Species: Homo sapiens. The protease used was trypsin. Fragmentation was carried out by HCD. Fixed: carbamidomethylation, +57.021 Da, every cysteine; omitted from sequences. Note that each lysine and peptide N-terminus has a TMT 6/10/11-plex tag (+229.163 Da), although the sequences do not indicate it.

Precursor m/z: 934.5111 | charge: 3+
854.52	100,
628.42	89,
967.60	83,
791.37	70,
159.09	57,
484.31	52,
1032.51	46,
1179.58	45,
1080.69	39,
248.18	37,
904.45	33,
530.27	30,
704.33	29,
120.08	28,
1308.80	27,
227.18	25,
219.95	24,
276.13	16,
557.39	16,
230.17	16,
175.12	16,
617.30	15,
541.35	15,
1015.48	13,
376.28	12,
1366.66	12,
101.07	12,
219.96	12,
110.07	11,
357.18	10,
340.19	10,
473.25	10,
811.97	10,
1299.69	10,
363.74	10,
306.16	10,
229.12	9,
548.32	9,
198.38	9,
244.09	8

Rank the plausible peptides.
#1 LLTAPELILDQWFQLSSSGPNSR [near certain, 99%]

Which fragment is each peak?
imm(Q) 101.07; imm(F) 120.08; imm(W) 159.09; y1+ 175.12; internal-LI 227.18; internal-LD 229.12; whole tag 230.17; internal-DQ 244.09; internal-FQ 276.13; internal-PEL 340.19; internal-LDQ 357.18; y4+ 473.25; y5+ 530.27; b3+ 557.39; y6+ 617.30; b4+ 628.42; y7+ 704.33; y8+ 791.37; b6+ 854.52; y9+ 904.45; b7+ 967.60; y10-NH3+ 1015.48; y10+ 1032.51; b8+ 1080.69; y11+ 1179.58; b10+ 1308.80

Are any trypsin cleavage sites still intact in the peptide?
Zero.